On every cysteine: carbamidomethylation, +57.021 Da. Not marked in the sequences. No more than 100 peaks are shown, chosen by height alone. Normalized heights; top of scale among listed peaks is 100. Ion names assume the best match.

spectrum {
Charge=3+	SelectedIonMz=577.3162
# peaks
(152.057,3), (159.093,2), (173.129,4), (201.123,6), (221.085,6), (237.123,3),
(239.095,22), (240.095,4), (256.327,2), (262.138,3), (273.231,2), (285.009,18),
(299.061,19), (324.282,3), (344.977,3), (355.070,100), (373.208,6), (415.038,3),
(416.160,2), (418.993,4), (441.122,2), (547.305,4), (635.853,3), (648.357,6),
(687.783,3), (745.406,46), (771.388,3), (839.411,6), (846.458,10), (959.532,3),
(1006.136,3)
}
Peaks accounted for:
m/z 262.138: y2+
m/z 547.305: y5+
m/z 648.357: y6+
m/z 745.406: y7+
m/z 373.208: y7++
m/z 846.458: y8+
m/z 959.532: y9+
m/z 201.123: b2+
m/z 771.388: b8+
m/z 173.129: a2+
Proposed sequence: LSSGQQAVLTPTAITDK
Probability: 0.90
Bonds covered: 7 of 16 | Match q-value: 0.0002 | Species: Caenorhabditis elegans | Observed mass: 1728.927 Da | Stretches of unproven order: L1-S2, S3-V8, A13-T15, D16-K17

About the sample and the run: Derived from Caenorhabditis elegans. Recorded for this sample: material: whole worm lysate, RNA bait pulldown; time: gravid adult; medium: NGM plates with E. coli HB101. The protein sample was treated with trypsin for digestion. Acquired on Q Exactive. Multiply charged fragments may be listed at their singly charged m/z, since the data were charge-deconvoluted.